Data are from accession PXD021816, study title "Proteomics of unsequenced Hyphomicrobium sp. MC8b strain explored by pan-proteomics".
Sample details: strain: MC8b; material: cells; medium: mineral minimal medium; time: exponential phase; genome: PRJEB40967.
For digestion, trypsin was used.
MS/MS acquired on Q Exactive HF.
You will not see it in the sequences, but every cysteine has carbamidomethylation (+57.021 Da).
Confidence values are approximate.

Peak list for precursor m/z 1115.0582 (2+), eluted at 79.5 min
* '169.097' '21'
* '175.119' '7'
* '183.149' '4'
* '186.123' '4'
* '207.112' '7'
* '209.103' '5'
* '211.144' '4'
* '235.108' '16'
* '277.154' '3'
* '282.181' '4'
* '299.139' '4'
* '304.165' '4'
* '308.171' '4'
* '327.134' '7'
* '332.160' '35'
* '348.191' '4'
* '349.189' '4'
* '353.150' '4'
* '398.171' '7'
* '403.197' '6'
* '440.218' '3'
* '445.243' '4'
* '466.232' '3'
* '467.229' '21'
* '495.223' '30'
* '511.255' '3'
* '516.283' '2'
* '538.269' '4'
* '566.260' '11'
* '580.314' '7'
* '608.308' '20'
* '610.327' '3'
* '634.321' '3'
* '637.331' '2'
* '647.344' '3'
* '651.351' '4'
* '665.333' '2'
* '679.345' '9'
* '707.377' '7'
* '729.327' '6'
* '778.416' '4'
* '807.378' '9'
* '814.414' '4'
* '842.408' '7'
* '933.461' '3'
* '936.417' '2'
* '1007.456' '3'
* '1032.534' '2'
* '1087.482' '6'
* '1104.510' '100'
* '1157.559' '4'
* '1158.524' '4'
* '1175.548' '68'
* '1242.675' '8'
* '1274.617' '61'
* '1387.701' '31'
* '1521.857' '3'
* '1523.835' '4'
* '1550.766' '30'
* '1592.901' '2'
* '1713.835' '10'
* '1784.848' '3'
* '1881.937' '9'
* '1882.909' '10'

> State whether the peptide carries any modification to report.
Nope.

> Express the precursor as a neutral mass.
The m/z less the proton mass (1.00728), all multiplied by 2, is 2228.102 Da.

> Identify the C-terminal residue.
Arginine, written R.

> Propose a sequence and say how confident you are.
YALPAYYIVAPAECSSNLAR (confident, 99%)

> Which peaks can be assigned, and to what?
int(PA) = 169.097, y1 = 175.119, int(LP-CO) = 183.149, a2 = 207.112, int(LP) = 211.144, b2 = 235.108, int(YI) = 277.154, int(ALP) = 282.181, int(YY-CO) = 299.139, int(YY) = 327.134, int(PAY) = 332.160, b3 = 348.191, int(AYY) = 398.171, int(YYI) = 440.218, b4 = 445.243, int(PAYY) = 495.223, int(AYYI) = 511.255, b5 = 516.283, int(PAYYI) = 608.308, y6 = 647.344, a6 = 651.351, b6 = 679.345, int(PAYYIV) = 707.377, y7 = 807.378, a7 = 814.414, b7 = 842.408, y8 = 936.417, y9 = 1007.456, y10-NH3 = 1087.482, y10 = 1104.510, y11-NH3 = 1158.524, y11 = 1175.548, y12 = 1274.617, y13 = 1387.701, y14 = 1550.766, y15 = 1713.835, y16 = 1784.848